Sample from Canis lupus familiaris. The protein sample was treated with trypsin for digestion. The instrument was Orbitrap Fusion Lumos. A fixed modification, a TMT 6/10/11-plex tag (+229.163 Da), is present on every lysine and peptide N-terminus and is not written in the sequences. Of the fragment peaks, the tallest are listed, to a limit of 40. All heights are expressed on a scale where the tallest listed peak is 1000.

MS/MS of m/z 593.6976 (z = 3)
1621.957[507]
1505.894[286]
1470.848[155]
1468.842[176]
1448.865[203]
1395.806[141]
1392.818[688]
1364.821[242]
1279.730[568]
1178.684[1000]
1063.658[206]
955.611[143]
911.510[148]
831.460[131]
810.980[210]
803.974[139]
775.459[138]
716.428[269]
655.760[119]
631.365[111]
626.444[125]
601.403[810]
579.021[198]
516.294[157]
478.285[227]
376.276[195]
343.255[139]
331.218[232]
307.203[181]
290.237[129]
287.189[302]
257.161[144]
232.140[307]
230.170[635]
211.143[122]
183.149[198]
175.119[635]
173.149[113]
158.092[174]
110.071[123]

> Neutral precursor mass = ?
From (m/z − 1.00728) × 3 we get 1778.071 Da.

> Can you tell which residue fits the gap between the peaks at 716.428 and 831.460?
Peak-to-peak difference 115.032; matches aspartate (D), residue mass 115.027.

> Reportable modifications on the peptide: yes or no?
No, there is none to report.

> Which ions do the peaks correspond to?
y1 at 175.12, y5 at 601.40, y6 at 716.43, y7 at 831.46, y10 at 1448.87, b1 at 331.22, b2 at 478.29, b5 at 1063.66, b6 at 1178.68, b7 at 1279.73, b8 at 1392.82, b9 at 1505.89, y1-NH3 at 158.09, y2-NH3 at 257.16, b7-H2O^2 at 631.37, a8 at 1364.82, intact tag at 230.17

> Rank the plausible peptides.
TFIKDDTLLVR
Confidence in the match: very strong, 99%
Lower-ranked matches: none in contention

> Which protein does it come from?
TNF receptor-associated factor (TRAF6, A0A8C0SJC3), residues 505 to 515.

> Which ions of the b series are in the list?
b1, b2, b5, b6, b7, b8 and b9.

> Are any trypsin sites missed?
1 skipped, after K4.